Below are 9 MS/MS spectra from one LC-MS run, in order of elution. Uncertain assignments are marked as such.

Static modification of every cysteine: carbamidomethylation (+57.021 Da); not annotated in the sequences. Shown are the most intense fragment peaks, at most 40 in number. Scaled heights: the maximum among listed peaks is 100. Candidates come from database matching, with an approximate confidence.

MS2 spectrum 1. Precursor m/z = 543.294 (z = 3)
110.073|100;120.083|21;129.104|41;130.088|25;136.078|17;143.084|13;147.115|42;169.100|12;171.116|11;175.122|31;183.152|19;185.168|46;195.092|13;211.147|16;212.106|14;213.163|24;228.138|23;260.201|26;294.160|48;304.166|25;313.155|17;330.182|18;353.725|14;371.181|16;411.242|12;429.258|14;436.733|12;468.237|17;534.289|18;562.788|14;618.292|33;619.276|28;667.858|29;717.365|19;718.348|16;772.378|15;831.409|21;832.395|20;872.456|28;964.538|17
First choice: VGHPICPNHNIEIK, 90%
Molecular formula: C71H114N22O20S
Calculated mass: 1626.8300 Da
From protein: UvrABC system protein A (uvrA, A0A2X0SCH9)
Assigned peaks:
110.073,H immonium
129.104,a2
130.088,y1-NH3
147.115,y1
260.201,y2
294.160,b3
371.181,internal PIC
468.237,internal PICP
562.788,y9^2+
667.858,y11^2+
964.538,y8

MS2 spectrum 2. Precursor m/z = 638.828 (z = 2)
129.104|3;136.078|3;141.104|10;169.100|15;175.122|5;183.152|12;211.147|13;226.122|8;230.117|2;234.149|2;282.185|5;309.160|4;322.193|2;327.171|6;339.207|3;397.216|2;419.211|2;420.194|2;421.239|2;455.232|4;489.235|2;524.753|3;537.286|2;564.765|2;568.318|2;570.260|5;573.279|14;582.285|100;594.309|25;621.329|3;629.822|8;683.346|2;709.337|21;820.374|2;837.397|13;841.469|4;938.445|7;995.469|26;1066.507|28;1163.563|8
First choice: PQLTYTPDWR, 80%
Assigned peaks:
136.078,Y immonium
175.122,y1
226.122,b2
339.207,b3
419.211,y6^2+
573.279,y4
629.822,precursor-H2O^2+
820.374,y6-NH3
837.397,y6
938.445,y7

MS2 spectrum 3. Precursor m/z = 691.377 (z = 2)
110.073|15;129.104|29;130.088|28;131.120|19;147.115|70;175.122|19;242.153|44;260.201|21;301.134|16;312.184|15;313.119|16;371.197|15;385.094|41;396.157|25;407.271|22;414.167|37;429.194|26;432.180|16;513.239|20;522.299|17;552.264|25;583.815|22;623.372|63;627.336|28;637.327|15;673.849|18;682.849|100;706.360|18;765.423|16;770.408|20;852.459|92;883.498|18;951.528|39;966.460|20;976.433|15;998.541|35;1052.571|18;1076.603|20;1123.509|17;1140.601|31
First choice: IQEQLM[+15.9949]PTIHR, 99%
Molecular formula: C59H100N18O18S
Calculated mass: 1380.7184 Da
From protein: DEAD-box ATP-dependent RNA helicase CshB (cshB, A0A1D2K914)
Assigned peaks:
110.073,H immonium
175.122,y1
242.153,b2
312.184,y2
371.197,b3
623.372,y5
770.408,y6
883.498,y7
1052.571,b9-H2O
1076.603,y9-CH4SO
1140.601,y9
Probably mixed in: ESNTVSKDDFIK [z=2] - y1 147.115, y2 260.201, y3 407.271, b4 432.180, y4 522.299, y5 637.327, y6 765.423, y7 852.459, y8 951.528, b9 976.433, b10 1123.509

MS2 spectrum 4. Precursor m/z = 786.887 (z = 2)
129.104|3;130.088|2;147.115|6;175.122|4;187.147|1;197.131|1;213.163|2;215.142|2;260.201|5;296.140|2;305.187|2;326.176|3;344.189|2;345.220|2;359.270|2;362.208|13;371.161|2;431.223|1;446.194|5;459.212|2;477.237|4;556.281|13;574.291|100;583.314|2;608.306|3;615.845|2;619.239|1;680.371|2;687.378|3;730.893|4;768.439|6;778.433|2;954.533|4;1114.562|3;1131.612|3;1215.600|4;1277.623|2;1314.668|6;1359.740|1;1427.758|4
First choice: GTHYCPACQPLLR, 90%
Molecular formula: C67H105N21O19S2
Calculated mass: 1571.7337 Da
From protein: Formamidopyrimidine-DNA glycosylase (mutM, A0A1D2JZZ8)
Assigned peaks:
175.122,y1
296.140,b3
619.239,b5
954.533,y8
1114.562,y9
1277.623,y10
Probably mixed in: ITEVTAERGEEVLK [z=2] - y1 147.115, b2 215.142, y2 260.201, b3 344.189, y3 359.270, y10 1131.612, b11 1215.600, b12 1314.668, y12 1359.740, b13 1427.758

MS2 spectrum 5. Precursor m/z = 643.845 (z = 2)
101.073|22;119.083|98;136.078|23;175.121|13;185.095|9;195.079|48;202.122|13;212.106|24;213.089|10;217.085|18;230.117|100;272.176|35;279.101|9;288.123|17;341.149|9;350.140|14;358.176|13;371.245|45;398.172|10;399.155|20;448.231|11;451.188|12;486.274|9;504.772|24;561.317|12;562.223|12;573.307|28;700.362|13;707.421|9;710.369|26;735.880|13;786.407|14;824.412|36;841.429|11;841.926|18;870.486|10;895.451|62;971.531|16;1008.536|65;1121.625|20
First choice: TDVTYFGIDKK, 90%
Molecular formula: C59H91N13O19
Calculated mass: 1285.6554 Da
From protein: Putative hemin transport system permease protein HrtB (BTBSAS_10223, A0A1D2KZ04)
Assigned peaks:
136.078,Y immonium
217.085,b2
707.421,y6
870.486,y7
971.531,y8

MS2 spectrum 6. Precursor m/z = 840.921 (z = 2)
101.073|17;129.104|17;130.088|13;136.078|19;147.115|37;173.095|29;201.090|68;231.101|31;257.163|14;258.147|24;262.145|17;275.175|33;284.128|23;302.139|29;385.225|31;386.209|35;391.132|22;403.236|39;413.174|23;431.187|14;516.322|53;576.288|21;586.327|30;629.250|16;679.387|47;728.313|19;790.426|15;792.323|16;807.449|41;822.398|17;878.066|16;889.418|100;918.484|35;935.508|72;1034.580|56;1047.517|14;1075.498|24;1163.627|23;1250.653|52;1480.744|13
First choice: AETESEVQQYLQQK, 99%
Molecular formula: C71H113N19O28
Calculated mass: 1679.8002 Da
From protein: RNA polymerase sigma-54 factor (rpoN, A0A1D2LU76)
Assigned peaks:
101.073,Q immonium
129.104,y1-H2O
130.088,y1-NH3
136.078,Y immonium
147.115,y1
173.095,a2
201.090,b2
231.101,internal ET
257.163,y2-H2O
258.147,y2-NH3
275.175,y2
284.128,b3-H2O
302.139,b3
385.225,y3-H2O
386.209,y3-NH3
403.236,y3
413.174,b4-H2O
431.187,b4
516.322,y4
629.250,b6-H2O
679.387,y5
790.426,y6-NH3
807.449,y6
918.484,y7-NH3
935.508,y7
1034.580,y8
1163.627,y9
1250.653,y10
1480.744,y12

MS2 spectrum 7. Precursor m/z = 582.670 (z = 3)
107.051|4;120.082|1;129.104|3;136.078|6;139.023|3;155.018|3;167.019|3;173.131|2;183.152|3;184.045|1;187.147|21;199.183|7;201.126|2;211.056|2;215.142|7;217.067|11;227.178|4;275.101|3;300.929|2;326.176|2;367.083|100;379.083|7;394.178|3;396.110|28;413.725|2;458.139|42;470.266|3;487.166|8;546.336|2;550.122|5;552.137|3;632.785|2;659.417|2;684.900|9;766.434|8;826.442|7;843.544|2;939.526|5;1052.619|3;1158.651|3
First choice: TIYPLDEAAIIEAAKK, 90%
Molecular formula: C80H132N18O25
Calculated mass: 1744.9611 Da
From protein: Alpha-ketoacid dehydrogenase subunit beta (CNY62_01965, A0A1D2K762)
Assigned peaks:
129.104,y1-H2O
136.078,Y immonium
187.147,a2
215.142,b2
546.336,y5
659.417,y6
684.900,y13^2+
766.434,y14^2+
843.544,y8
1158.651,y11

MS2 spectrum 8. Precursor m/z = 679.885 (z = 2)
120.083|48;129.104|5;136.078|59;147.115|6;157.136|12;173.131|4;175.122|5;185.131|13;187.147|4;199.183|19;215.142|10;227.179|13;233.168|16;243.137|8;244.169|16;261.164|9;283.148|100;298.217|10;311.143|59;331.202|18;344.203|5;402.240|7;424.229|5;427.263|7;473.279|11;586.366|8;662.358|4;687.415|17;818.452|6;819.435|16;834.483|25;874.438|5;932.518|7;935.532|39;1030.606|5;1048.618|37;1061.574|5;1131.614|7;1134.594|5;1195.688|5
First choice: YFLTFTLAASPK, 90%
Molecular formula: C67H99N13O17
Calculated mass: 1357.7282 Da
From protein: Glutamate--cysteine ligase (CNY62_02680, A0A1D2L8S1)
Assigned peaks:
120.083,F immonium
129.104,y1-H2O
136.078,Y immonium
147.115,y1
157.136,internal LA-CO
185.131,internal LA
187.147,internal LT-CO
215.142,internal LT
233.168,internal FL-CO
244.169,y2
261.164,internal FL
283.148,a2
311.143,b2
331.202,y3
402.240,y4
424.229,b3
473.279,y5
586.366,y6
687.415,y7
834.483,y8
935.532,y9
1030.606,y10-H2O
1048.618,y10
1195.688,y11

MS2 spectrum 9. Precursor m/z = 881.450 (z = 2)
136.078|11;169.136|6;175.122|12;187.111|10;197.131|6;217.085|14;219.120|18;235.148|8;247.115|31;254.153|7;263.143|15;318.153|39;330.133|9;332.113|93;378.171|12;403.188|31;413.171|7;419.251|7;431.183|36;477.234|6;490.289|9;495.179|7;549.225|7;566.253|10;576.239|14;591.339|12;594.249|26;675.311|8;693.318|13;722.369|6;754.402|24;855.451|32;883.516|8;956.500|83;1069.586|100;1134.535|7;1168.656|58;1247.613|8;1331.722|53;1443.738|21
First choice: TDDVYVLTTYTAMLR, 99%
Molecular formula: C78H124N18O26S
Calculated mass: 1760.8655 Da
From protein: Lipid II isoglutaminyl synthase (glutamine-hydrolyzing) subunit MurT (murT, A0A1D2LSK5)
Assigned peaks:
136.078,Y immonium
175.122,y1
217.085,b2
235.148,internal VY-CO
263.143,internal VY
330.133,internal DDV
332.113,b3
378.171,internal DVY
403.188,a4
413.171,b4-H2O
419.251,y3
431.183,b4
490.289,y4
566.253,a5
576.239,b5-H2O
591.339,y5
594.249,b5
675.311,b6-H2O
693.318,b6
754.402,y6
855.451,y7
956.500,y8
1069.586,y9
1168.656,y10
1331.722,y11

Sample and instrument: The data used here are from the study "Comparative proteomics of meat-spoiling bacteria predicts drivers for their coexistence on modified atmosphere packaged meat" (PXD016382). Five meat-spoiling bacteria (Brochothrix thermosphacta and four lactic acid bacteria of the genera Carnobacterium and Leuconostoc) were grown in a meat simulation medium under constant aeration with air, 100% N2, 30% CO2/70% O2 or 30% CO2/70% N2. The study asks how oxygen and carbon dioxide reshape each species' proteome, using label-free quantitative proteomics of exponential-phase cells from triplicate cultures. Conditions of this sample: material: bacterial cells; medium: meat simulation medium; time: exponential growth phase. The peptides come from proteins digested with trypsin. The spectra come from Q Exactive HF-X, and fragmentation was by HCD.